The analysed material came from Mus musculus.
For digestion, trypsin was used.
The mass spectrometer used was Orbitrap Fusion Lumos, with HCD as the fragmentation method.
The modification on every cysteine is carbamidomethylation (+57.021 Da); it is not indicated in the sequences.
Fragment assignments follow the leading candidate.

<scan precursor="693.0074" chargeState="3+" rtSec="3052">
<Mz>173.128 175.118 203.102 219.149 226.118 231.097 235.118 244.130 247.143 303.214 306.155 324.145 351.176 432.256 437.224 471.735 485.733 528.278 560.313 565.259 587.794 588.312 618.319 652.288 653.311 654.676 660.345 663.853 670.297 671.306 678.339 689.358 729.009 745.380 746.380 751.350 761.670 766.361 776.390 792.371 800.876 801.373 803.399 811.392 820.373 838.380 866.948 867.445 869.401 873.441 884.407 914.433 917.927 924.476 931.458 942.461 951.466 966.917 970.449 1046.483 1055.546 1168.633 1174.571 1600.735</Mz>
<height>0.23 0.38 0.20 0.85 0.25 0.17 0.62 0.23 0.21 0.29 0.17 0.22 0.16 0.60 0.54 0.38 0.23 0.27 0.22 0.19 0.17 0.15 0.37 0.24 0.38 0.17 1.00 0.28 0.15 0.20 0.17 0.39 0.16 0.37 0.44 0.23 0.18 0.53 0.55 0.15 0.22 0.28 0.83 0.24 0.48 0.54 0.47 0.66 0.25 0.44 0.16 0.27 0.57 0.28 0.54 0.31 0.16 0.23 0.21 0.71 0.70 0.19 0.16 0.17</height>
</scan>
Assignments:
| m/z | ion |
|---|---|
| 175.118 | y1 +R |
| 303.214 | y2 +K |
| 432.256 | y3 +E |
| 560.313 | y4 +Q |
| 689.358 | y5 +E |
| 776.390 | y6 +S |
| 873.441 | y7 +P |
| 437.224 | y7^2 |
| 247.143 | b2 +FV |
| 811.392 | b7 |
| 924.476 | b8 +L |
| 942.461 | y8-H3PO4 |
| 471.735 | y8-H3PO4^2 |
| 1055.546 | y9-H3PO4 |
| 528.278 | y9-H3PO4^2 |
| 1168.633 | y10-H3PO4 |
| 663.853 | y12-H3PO4^2 |
| 745.380 | y13-H3PO4^2 |
| 866.948 | y15-H3PO4^2 |
| 219.149 | a2 |
| 660.345 | p-H3PO4^3 |
| 244.130 | internal DK |
| 867.445 | y15-H3PO4^2+i |
Peptide call: FVDKYSALLS[Phospho]PSEQEKR (confident)
Mods: phosphorylation on S10 | Molecular formula: C89H142N23O32P | Monoisotopic mass: 2075.9929 Da | Backbone bonds with an ion: 10 of 16 | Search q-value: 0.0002 | Taxon: Mus musculus | Neutral mass: 2076.000 Da | Order not fixed by the main ion series: F1-V2, D3-A7, L9-S10